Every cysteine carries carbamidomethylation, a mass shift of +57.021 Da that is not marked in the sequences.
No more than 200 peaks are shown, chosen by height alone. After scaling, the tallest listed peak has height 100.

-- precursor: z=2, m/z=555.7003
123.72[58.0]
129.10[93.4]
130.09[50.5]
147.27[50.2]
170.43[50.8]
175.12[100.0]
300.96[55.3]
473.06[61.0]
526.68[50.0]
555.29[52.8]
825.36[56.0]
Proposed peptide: no confident match
Neutral mass: 1109.386 Da

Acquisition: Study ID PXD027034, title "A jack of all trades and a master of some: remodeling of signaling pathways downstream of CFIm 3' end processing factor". The sample originates from Homo sapiens. Conditions of this sample: material: cultured cells (cell line). The experiment used Q Exactive HF as its mass spectrometer.